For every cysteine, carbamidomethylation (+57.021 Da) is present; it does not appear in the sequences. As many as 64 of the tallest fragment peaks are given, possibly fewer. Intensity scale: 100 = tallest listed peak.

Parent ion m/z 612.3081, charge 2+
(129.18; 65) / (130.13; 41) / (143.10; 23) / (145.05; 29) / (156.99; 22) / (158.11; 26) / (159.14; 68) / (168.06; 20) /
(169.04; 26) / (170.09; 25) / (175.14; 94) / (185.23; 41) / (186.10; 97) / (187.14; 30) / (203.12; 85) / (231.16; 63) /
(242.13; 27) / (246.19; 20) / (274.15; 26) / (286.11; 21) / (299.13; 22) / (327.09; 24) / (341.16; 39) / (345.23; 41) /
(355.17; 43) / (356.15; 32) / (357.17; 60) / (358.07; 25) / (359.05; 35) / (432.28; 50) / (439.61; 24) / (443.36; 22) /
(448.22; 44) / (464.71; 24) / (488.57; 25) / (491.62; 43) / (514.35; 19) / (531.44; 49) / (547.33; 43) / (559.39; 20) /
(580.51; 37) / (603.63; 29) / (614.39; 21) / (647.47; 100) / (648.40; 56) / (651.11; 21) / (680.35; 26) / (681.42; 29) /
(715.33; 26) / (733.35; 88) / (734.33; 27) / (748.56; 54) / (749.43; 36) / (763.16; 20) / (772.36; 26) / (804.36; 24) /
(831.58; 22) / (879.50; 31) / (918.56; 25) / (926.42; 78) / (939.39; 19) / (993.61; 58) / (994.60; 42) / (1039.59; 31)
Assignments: y(1) at 175.14, y(2) at 274.15, y(5) at 647.47, y(6) at 748.56, y(7) at 879.50, y(8) at 993.61, b(2) at 231.16, b(3) at 345.23, y(1)-NH3 at 158.11, b(5)-H2O at 559.39, a(2) at 203.12, a(4) at 448.22, precursor-H2O 2+ at 603.63, y(5) 13C at 648.40, y(8) 13C at 994.60
Putative IDs:
* TENMTPYLVR | 99%
PTMs: none
Elemental formula: C53H86N14O17S
Error: +0.0 ppm
Bond coverage: 6 of 9
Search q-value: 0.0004
From protein: Cell wall-associated hydrolases (Invasion-associated proteins) (MSMEI_3396, I7GBF9)
Species: Mycolicibacterium smegmatis
Residues the ladder does not order: T1-E2, P6-L8

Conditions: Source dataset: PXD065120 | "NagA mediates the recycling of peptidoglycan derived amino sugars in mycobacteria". The sample was prepared from Mycolicibacterium smegmatis. Conditions of this sample: material: whole cells; medium: Middlebrook 7H9; time: mid-exponential phase (OD600 0.8); genotype: wild type. Protein cleavage by trypsin. Source instrument: Orbitrap Fusion. Fragment m/z values are accurate only to about 0.5.